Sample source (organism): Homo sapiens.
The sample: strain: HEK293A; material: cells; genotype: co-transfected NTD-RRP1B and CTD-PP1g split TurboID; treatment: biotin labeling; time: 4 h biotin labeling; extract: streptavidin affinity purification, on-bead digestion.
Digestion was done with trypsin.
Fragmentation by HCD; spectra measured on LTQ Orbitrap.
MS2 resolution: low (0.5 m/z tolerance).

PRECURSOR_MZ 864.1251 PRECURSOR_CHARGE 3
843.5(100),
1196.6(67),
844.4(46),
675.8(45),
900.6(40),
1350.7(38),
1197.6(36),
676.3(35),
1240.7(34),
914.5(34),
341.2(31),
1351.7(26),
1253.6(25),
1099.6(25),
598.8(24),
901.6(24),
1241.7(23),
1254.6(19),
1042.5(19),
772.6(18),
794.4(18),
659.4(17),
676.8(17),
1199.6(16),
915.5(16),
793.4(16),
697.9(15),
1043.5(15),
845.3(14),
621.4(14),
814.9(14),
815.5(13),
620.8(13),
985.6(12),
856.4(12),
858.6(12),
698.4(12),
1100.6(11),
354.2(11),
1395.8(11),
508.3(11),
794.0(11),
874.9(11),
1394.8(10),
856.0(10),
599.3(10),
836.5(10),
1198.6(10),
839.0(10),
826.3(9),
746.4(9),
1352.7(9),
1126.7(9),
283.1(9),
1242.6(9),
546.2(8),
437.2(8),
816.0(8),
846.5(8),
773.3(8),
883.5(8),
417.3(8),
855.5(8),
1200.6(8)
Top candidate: KKKHHLQPENPGPGGAAPSLEQNR
Assignment confidence: 0.99
Alternatives: -
Modified residues: none
Calculated mass: 2589.3524 Da
Mass error: +0.4 ppm
Explained intensity: 71%
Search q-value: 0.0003
Protein match: Ribosomal RNA processing protein 1 homolog B (RRP1B, Q14684)
Fragment ions: y(7) (843.5), y(12) (1196.6), y(7)+i (844.4), y(14)^2 (675.8), b(7) (900.6), y(14) (1350.7), y(12)+i (1197.6), b(10) (1240.7), y(8) (914.5), y(14)+i (1351.7), y(13) (1253.6), y(11) (1099.6), y(12)^2 (598.8), b(7)+i (901.6), b(10)+i (1241.7), y(13)+i (1254.6), y(10) (1042.5), b(6) (772.6), b(15)-18^2 (794.4), y(5) (659.4), b(23)-18^2 (1199.6), y(8)+i (915.5), b(12)^2 (697.9), y(10)+i (1043.5), b(10)^2 (620.8), y(9) (985.6), y(11)+i (1100.6), b(12)+i (1395.8), b(17)^2 (874.9), b(12) (1394.8), b(16)^2 (839.0), y(6) or b(13)^2 (746.4), b(9) (1126.7), y(4) (546.2), b(7)-17 (883.5), y(3) (417.3)